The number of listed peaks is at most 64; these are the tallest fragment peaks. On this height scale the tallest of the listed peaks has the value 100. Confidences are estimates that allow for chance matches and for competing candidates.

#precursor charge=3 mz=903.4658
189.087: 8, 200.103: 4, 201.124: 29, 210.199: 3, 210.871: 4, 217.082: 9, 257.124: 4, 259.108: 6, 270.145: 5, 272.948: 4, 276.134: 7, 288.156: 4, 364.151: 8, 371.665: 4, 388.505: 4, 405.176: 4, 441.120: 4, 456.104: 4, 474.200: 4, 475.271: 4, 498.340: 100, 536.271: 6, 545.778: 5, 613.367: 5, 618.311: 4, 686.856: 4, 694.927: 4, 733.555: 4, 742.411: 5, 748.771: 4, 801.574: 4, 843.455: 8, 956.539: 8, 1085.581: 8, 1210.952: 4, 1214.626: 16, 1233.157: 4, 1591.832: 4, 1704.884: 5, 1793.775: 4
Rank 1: SLSEFQQALNTFKEELTEDPIIR
Match confidence: 0.90
Molecular formula: C120H190N30O41 | Precursor error: +1.9 ppm | Explained intensity: 72% | Backbone bonds with an ion: 10 of 22
Fragment assignments:
189.087: 8 "int(SE-CO)", 200.103: 4 "int(QA)", 201.124: 29 "b2", 210.199: 3 "unassigned", 210.871: 4 "unassigned", 217.082: 9 "int(SE)", 257.124: 4 "int(QQ)", 259.108: 6 "unassigned", 270.145: 5 "b3-H2O", 272.948: 4 "unassigned", 276.134: 7 "int(FQ)", 288.156: 4 "b3", 364.151: 8 "int(SEF)", 371.665: 4 "unassigned", 388.505: 4 "unassigned", 405.176: 4 "int(EFQ)", 441.120: 4 "unassigned", 456.104: 4 "unassigned", 474.200: 4 "unassigned", 475.271: 4 "unassigned", 498.340: 100 "y4", 536.271: 6 "unassigned", 545.778: 5 "unassigned", 613.367: 5 "y5", 618.311: 4 "unassigned", 686.856: 4 "unassigned", 694.927: 4 "unassigned", 733.555: 4 "unassigned", 742.411: 5 "y6", 748.771: 4 "unassigned", 801.574: 4 "unassigned", 843.455: 8 "y7", 956.539: 8 "y8", 1085.581: 8 "y9", 1210.952: 4 "unassigned", 1214.626: 16 "y10", 1233.157: 4 "unassigned", 1591.832: 4 "unassigned", 1704.884: 5 "y14", 1793.775: 4 "unassigned"

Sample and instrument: Proteolysis was carried out with trypsin. Spectra from Q Exactive.